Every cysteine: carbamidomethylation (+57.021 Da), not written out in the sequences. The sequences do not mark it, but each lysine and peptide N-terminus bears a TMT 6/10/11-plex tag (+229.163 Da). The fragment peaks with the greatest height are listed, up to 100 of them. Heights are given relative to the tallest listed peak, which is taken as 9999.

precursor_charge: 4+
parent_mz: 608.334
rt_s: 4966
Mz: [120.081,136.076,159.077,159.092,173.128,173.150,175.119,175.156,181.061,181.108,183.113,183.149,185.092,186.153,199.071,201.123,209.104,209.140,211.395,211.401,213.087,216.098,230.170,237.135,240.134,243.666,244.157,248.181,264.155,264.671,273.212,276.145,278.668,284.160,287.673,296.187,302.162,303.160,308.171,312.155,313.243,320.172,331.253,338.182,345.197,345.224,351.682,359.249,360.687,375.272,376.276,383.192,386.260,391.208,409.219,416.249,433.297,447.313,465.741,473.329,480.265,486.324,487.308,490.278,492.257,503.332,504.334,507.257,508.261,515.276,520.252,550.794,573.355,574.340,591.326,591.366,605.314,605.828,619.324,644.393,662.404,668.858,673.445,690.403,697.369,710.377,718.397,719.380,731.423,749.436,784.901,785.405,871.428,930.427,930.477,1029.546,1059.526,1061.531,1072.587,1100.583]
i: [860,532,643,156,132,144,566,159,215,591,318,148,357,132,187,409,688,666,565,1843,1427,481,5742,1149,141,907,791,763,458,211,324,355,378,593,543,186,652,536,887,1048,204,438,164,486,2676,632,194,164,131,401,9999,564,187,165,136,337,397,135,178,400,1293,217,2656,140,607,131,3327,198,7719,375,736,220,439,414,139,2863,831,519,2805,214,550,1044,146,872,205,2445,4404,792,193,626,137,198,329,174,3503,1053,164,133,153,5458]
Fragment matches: y(1)+ 376.276 | y(2)+ 504.334 | y(3)+ 591.366 | y(3)++ 296.187 | y(4)+ 662.404 | y(5)+ 749.436 | b(1)+ 345.197 | b(2)+ 508.261 | b(3)+ 605.314 | b(4)+ 718.397 | b(6)+ 930.477 | b(7)+ 1029.546 | b(8)+ 1100.583 | b(9)++ 619.324 | b(10)++ 668.858 | b(11)++ 719.380 | b(12)++ 784.901 | y(1)-NH3+ 359.249 | y(2)-H2O+ 486.324 | y(2)-NH3+ 487.308 | y(2)-NH3++ 244.157 | y(3)-H2O+ 573.355 | y(3)-NH3+ 574.340 | y(3)-NH3++ 287.673 | y(4)-H2O+ 644.393 | y(5)-H2O+ 731.423 | b(11)-H2O++ 710.377 | a(2)+ 480.265 | a(4)+ 690.403 | a(8)+ 1072.587 | internal SA 159.077 | internal VT-CO 173.128 | internal AH-CO 181.108 | internal VT-H2O 183.113 | internal PD-CO 185.092 | internal VT 201.123 | internal AH 209.104 | internal HV-CO 209.140 | internal PD 213.087 | internal SQ 216.098 | internal HV 237.135 | internal VAH 308.171 | internal PDV 312.155 | internal HVT-H2O 320.172 | internal HVT 338.182 | internal PDVA 383.192 | internal AHVT 409.219 | internal PDVAH 520.252 | Imm-Y 136.076 | cleaved tag 230.170 | b(12)++ isotope 785.405
Top candidate: DYPLPDVAHVTMLSASQK
Confidence: 0.99
Elemental formula: C103[13C]8H178N24[15N]2O32S
Explained intensity: 81%
Bonds covered: 16 of 17
Protein's organism: Mus musculus

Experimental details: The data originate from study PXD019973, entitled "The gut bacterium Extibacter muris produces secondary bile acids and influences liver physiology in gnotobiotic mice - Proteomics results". Species: Mus musculus. Conditions of this sample: material: liver. Enzymatic digestion was performed using trypsin. The spectra were recorded on Q Exactive HF.